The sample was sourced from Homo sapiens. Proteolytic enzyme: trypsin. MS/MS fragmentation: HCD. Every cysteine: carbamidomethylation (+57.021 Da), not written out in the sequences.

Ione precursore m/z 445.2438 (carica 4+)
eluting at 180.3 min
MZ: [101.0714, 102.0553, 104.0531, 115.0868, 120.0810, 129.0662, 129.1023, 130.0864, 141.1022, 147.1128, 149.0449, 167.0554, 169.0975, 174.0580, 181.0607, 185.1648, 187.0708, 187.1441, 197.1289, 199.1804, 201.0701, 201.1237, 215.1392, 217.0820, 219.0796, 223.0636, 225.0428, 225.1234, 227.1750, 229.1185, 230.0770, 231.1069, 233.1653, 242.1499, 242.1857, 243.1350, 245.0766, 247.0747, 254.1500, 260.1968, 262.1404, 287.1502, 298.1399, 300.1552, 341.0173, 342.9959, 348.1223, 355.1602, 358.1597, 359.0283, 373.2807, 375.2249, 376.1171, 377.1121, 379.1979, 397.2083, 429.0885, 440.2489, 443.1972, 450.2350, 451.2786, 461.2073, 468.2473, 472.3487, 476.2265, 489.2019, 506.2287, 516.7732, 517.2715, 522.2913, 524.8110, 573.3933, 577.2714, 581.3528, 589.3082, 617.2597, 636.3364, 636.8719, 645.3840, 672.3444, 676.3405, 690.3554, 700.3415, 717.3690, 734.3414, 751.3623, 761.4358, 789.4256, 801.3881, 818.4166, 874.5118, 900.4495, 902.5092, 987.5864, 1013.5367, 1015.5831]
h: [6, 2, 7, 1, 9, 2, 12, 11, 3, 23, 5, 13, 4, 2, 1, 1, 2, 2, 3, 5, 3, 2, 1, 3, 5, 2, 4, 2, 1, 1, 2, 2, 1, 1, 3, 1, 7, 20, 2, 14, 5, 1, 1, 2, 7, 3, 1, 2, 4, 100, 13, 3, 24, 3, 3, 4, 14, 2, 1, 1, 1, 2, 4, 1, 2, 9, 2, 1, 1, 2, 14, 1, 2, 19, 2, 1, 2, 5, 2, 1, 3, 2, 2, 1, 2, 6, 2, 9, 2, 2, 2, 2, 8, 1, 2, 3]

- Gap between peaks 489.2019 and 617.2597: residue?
  For a gap of 128.0578, the match is glutamine (Q), with residue mass 128.0586.

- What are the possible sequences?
  1. MDELQLFRGDTVLLK, probability 99%

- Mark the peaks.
  101.0714 is imm(Q), 102.0553 is imm(E), 104.0531 is imm(M), 120.0810 is imm(F), 129.1023 is y(1)-H2O, 130.0864 is y(1)-NH3, 147.1128 is y(1), 187.1441 is y(3) 2+, 219.0796 is a(2), 242.1857 is y(2)-H2O, 247.0747 is b(2), 260.1968 is y(2), 348.1223 is a(3), 358.1597 is int(DEL), 373.2807 is y(3), 376.1171 is b(3), 451.2786 is y(8) 2+, 461.2073 is a(4), 472.3487 is y(4), 476.2265 is int(FRGD), 489.2019 is b(4), 524.8110 is y(9) 2+, 573.3933 is y(5), 581.3528 is y(10) 2+, 617.2597 is b(5), 636.8719 is y(11)-NH3 2+, 645.3840 is y(11) 2+

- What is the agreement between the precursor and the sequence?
  We calculate m/z 445.2434, so the error is +0.9 ppm.

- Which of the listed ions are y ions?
  y1, y2, y3, y4, y5, y8, y9, y10 and y11.

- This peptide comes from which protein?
  Transitional endoplasmic reticulum ATPase (VCP, P55072), residues 46 to 60.

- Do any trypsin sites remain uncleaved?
  1 in total, after R8.